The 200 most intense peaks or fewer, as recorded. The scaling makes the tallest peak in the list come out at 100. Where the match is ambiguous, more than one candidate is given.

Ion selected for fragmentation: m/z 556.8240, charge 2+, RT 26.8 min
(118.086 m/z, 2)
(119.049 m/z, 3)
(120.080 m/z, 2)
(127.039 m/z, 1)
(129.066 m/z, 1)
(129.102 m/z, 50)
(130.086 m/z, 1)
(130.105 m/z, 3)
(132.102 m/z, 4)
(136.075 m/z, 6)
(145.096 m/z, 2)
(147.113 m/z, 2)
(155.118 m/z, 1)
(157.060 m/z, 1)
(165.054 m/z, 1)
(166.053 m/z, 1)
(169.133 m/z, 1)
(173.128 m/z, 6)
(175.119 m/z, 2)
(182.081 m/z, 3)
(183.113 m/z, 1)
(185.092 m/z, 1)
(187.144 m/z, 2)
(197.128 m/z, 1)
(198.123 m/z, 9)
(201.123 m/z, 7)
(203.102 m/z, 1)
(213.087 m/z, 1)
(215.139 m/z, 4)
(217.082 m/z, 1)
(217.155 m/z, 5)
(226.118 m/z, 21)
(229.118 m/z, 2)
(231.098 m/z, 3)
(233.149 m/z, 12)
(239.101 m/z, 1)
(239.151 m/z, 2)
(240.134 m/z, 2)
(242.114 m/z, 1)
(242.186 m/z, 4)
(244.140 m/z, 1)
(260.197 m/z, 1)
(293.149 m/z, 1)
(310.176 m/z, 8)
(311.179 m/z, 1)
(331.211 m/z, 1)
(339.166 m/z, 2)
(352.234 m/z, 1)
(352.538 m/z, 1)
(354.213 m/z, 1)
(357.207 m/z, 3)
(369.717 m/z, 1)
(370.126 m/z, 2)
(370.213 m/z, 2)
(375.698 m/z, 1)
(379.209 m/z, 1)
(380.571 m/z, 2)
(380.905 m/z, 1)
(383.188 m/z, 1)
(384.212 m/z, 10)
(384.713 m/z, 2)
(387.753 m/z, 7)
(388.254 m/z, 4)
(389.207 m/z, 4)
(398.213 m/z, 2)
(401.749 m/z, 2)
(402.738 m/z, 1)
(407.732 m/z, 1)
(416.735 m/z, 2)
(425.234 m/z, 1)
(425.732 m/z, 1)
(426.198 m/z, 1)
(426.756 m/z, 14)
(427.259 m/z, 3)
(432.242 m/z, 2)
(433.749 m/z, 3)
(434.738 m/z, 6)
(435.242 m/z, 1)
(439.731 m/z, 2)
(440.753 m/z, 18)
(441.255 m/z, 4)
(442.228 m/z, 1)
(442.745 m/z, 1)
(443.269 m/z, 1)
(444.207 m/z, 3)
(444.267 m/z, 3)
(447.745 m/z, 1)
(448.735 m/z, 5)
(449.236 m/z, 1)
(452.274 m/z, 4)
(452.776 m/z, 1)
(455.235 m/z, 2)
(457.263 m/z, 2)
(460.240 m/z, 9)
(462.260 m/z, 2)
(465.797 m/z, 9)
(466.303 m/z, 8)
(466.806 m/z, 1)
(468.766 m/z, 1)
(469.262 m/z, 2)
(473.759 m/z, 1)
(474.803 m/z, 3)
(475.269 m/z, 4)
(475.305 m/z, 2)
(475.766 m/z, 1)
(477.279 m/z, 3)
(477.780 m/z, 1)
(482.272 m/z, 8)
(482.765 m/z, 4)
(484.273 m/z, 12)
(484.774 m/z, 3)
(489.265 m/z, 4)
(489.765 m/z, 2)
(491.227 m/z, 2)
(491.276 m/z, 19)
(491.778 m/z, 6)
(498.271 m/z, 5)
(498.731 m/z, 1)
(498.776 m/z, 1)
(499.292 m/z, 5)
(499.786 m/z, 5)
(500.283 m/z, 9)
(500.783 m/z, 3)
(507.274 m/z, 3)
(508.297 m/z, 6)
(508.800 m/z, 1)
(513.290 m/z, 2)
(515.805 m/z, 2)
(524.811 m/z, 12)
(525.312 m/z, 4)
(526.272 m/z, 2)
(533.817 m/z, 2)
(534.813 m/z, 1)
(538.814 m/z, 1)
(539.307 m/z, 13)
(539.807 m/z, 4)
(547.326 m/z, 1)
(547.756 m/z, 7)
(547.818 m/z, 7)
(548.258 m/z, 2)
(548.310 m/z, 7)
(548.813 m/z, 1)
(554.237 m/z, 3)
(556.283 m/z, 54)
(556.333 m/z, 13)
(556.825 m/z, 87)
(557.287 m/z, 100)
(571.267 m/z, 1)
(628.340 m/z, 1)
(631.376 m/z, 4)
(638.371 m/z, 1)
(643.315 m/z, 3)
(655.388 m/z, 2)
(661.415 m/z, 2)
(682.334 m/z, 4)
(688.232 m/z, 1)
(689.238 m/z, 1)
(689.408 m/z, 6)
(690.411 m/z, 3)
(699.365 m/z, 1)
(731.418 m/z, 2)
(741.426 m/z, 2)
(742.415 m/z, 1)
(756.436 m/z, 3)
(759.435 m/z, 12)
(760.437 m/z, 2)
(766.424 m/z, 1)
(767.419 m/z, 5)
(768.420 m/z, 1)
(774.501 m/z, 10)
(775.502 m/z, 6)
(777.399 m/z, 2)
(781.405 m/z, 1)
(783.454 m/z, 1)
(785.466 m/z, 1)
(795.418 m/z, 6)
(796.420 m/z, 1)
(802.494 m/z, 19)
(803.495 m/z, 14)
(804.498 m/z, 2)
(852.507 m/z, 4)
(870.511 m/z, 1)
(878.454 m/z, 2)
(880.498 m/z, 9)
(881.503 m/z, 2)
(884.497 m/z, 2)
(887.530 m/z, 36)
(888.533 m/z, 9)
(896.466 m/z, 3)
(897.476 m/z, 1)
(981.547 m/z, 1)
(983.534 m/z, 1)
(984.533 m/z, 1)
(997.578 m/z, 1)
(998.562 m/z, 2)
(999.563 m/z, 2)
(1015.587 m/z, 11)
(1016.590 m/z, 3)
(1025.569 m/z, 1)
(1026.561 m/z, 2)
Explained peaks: 556.825 precursor^2; 887.530 y7; 226.118 b2; 491.276 b8^2; 440.753 b7^2; 233.149 y2; 759.435 y6; 1015.587 y8; 384.212 b6^2; 888.533 y7 isotope; 880.498 b7; 198.123 a2; 500.283 REIT internal; 482.272 b4; 547.818 precursor-18^2; 548.310 precursor-17^2; 491.778 b8^2 isotope; 508.297 y8^2; 499.786 y8-17^2; 767.419 b6; 499.292 y8-18^2; 482.765 b8-17^2; 441.255 b7^2 isotope; 132.102 y1; 631.376 y5; 215.139 y2-18; 852.507 a7; 1016.590 y8 isotope; 444.267 y7^2; 998.562 y8-17; 760.437 y6 isotope; 432.242 b7-17^2; 741.426 y6-18; 457.263 y4-18; 881.503 b7 isotope; 999.563 y8-17 isotope; 384.713 b6^2 isotope; 981.547 b8; 548.813 precursor-17^2 isotope; 638.371 b5; 354.213 b3; 768.420 b6 isotope; 870.511 y7-17; 997.578 y8-18; 742.415 y6-17; 375.698 b6-17^2; 508.800 y8^2 isotope
Best match: PQKQREITL
Confidence: 99%
Formula: C48H85N15O15
Theoretical neutral mass: 1111.6350 Da
Explained intensity: 36%
Source protein: Nucleolar RNA helicase 2 (DDX21, Q9NR30)
Location: 472-480
Observed mass: 1111.633 Da

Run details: Sample organism: Homo sapiens. Conditions of this sample: strain: LP-1; material: cell line MHC class I immunopeptides; extract: 20% acetonitrile C18 elution. The peptides under study were measured in the absence of a protease digestion step. Acquisition details: instrument Q Exactive, fragmentation HCD.